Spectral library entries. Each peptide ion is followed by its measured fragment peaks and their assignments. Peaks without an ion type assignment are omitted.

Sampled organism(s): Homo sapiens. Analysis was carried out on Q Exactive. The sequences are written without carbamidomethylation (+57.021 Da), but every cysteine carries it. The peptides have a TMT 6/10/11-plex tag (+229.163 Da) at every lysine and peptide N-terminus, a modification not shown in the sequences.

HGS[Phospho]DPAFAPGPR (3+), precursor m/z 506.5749
mz 112.087 abund 161 "imm R-NH3"
mz 120.081 abund 10000 "imm F"
mz 141.102 abund 1816 "PA-CO internal"
mz 155.082 abund 1072 "PG internal"
mz 158.093 abund 213 "y1-NH3+"
mz 169.097 abund 1595 "PA internal"
mz 175.119 abund 1058 "y1+"
mz 191.118 abund 671 "AF-CO internal"
mz 213.627 abund 189 "y4++"
mz 219.114 abund 288 "AF internal"
mz 230.171 abund 921 "whole tag"
mz 255.146 abund 1594 "y2-NH3+"
mz 272.172 abund 827 "y2+"
mz 304.654 abund 331 "b4-H3PO4++"
mz 312.167 abund 772 "y3-NH3+"
mz 316.166 abund 263 "PAF internal"
mz 329.194 abund 1671 "y3+"
mz 339.234 abund 213 "a1+"
mz 367.230 abund 1221 "b1+"
mz 409.220 abund 2869 "y4-NH3+"
mz 424.251 abund 301 "b2+"
mz 426.246 abund 8809 "y4+"
mz 493.273 abund 724 "b3-H3PO4+"
mz 497.283 abund 2698 "y5+"
mz 608.300 abund 7427 "b4-H3PO4+"
mz 644.352 abund 5366 "y6+"
mz 706.278 abund 1694 "b4+"
mz 715.390 abund 908 "y7+"
mz 776.388 abund 894 "b6-H3PO4+"
mz 812.442 abund 671 "y8+"
How sure: firm

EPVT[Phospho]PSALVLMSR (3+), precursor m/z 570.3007
mz 102.055 abund 1104 "imm E"
mz 104.053 abund 1703 "imm M"
mz 157.097 abund 2839 "PS-CO internal"
mz 157.133 abund 1221 "AL-CO internal"
mz 158.093 abund 1736 "y1-NH3+"
mz 167.081 abund 3977 "PS-H2O internal"
mz 169.133 abund 1349 "PV-CO internal"
mz 175.119 abund 4822 "y1+"
mz 185.092 abund 1372 "PS internal"
mz 185.128 abund 934 "AL internal"
mz 185.165 abund 3499 "LV-CO internal"
mz 197.128 abund 729 "PV internal"
mz 213.160 abund 2017 "LV internal"
mz 230.170 abund 6465 "whole tag"
mz 238.118 abund 1912 "PSA-H2O internal"
mz 245.124 abund 2296 "y2-NH3+"
mz 256.129 abund 1010 "PSA internal"
mz 262.151 abund 1813 "y2+"
mz 284.197 abund 714 "ALV internal"
mz 331.217 abund 1625 "a1+"
mz 359.212 abund 10000 "b1+"
mz 376.164 abund 1243 "y3-NH3+"
mz 393.191 abund 3628 "y3+"
mz 456.265 abund 4292 "b2+"
mz 506.276 abund 8291 "y4+"
mz 527.339 abund 2214 "a3+"
mz 555.334 abund 5728 "b3+"
mz 605.343 abund 8086 "y5+"
mz 638.371 abund 8481 "b4-H3PO4+"
mz 718.427 abund 3892 "y6+"
mz 789.465 abund 2489 "y7+"
mz 876.496 abund 1840 "y8+"
mz 893.494 abund 751 "b7-H3PO4+"
How sure: firm

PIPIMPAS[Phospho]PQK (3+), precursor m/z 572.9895
mz 101.071 abund 476 "imm Q"
mz 104.053 abund 4385 "imm M"
mz 141.102 abund 1176 "PA-CO internal"
mz 169.097 abund 1120 "PA internal"
mz 183.149 abund 802 "IP-CO internal"
mz 211.144 abund 419 "IP internal"
mz 226.118 abund 591 "PQ internal"
mz 230.170 abund 5713 "whole tag"
mz 301.196 abund 823 "y3++"
mz 335.708 abund 1774 "y4-H3PO4++"
mz 336.095 abund 1173 "PAS[Phospho] internal"
mz 376.275 abund 10000 "y1+"
mz 412.312 abund 2345 "a2+"
mz 440.307 abund 8184 "b2+"
mz 486.324 abund 232 "y2-H2O+"
mz 487.307 abund 1742 "y2-NH3+"
mz 504.334 abund 2390 "y2+"
mz 537.361 abund 1182 "b3+"
mz 601.387 abund 2612 "y3+"
mz 622.449 abund 2263 "a4+"
mz 639.328 abund 223 "y9++"
mz 650.443 abund 5615 "b4+"
mz 670.408 abund 1688 "y4-H3PO4+"
mz 741.444 abund 725 "y5-H3PO4+"
mz 753.489 abund 641 "a5+"
mz 781.484 abund 2073 "b5+"
mz 838.495 abund 793 "y6-H3PO4+"
How sure: firm

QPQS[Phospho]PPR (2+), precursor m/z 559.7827
mz 112.087 abund 2734 "imm R-NH3"
mz 157.108 abund 956 "y1-H2O+"
mz 158.092 abund 1549 "y1-NH3+"
mz 175.119 abund 10000 "y1+"
mz 226.118 abund 273 "PQ internal"
mz 230.170 abund 7095 "whole tag"
mz 255.144 abund 338 "y2-NH3+"
mz 272.172 abund 1096 "y2+"
mz 330.233 abund 3552 "a1+"
mz 351.213 abund 1046 "y3-H2O+"
mz 352.198 abund 465 "y3-NH3+"
mz 358.229 abund 8101 "b1+"
mz 369.225 abund 6499 "y3+"
mz 455.283 abund 364 "b2+"
mz 510.795 abund 2717 "precursor-H3PO4++"
mz 583.341 abund 1016 "b3+"
mz 652.362 abund 2676 "b4-H3PO4+"
mz 663.358 abund 3584 "y6-H3PO4+"
mz 749.419 abund 272 "b5-H3PO4+"
How sure: firm